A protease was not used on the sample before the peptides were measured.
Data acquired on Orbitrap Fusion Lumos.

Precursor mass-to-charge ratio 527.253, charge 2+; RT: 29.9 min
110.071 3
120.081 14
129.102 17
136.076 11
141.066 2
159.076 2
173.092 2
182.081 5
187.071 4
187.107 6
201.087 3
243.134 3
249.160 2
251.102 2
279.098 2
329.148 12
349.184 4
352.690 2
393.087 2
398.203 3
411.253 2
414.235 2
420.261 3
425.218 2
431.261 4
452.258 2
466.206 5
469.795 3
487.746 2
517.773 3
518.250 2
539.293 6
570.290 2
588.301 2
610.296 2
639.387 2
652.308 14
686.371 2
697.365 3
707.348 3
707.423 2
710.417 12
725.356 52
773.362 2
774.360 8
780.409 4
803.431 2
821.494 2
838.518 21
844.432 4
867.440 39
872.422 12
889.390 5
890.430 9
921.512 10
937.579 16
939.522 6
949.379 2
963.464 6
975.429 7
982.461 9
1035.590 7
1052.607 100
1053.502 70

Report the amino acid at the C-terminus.
It is tyrosine (Y).

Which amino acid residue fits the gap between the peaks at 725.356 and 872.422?
Measured gap 147.066 versus residue mass 147.068: a match to phenylalanine (F).

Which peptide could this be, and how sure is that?
ADSKSVHFY
Estimated confidence: 0.99
Runners-up: -

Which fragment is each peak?
1053.502: precursor
725.356: b7
867.440: y7
120.081: imm. F
652.308: y5
329.148: y2
872.422: b8
136.076: imm. Y
982.461: y8
466.206: y3
182.081: y1
844.432: a8
187.071: b2
780.409: y6
697.365: a7
707.348: b7-H2O
110.071: imm. H
518.250: precursor-H2O^2
588.301: b6
159.076: a2
452.258: KSVH internal
570.290: b6-H2O
425.218: y7-H2O^2
Further peaks fit a co-eluting peptide: DVKAKLHEL, charge 2, m/z 526.81; its peaks: y3 398.203, b4 414.235, y6 710.417, y7 838.518, b8 921.512, y8 937.579